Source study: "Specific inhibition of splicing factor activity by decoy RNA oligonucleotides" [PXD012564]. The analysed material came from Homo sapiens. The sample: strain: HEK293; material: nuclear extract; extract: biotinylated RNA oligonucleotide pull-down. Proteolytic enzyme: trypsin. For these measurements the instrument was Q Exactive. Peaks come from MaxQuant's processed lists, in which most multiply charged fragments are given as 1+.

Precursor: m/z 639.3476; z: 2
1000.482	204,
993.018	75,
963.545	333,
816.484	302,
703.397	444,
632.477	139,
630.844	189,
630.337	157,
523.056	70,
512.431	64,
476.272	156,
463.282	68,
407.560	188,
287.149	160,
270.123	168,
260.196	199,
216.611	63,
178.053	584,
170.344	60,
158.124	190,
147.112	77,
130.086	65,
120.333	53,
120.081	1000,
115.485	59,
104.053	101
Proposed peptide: QWFINITDIK 99%
Modifications: none; Precursor error: -0.7 ppm; Backbone bonds with an ion: 6 of 9; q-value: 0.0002; Organism: Homo sapiens; Order not fixed by the main ion series: Q1-W2, N5-I6, T7-D8
Ion assignments:
1000.482	204 b8-H2O+,
993.018	75 ?,
963.545	333 y8+,
816.484	302 y7+,
703.397	444 y6+,
632.477	139 ?,
630.844	189 prec-H2O++ 13C,
630.337	157 prec-H2O++,
523.056	70 ?,
512.431	64 ?,
476.272	156 y4+,
463.282	68 ?,
407.560	188 ?,
287.149	160 a2+,
270.123	168 ?,
260.196	199 y2+,
216.611	63 ?,
178.053	584 ?,
170.344	60 ?,
158.124	190 ?,
147.112	77 y1+,
130.086	65 y1-NH3+,
120.333	53 ?,
120.081	1000 immonium F,
115.485	59 ?,
104.053	101 ?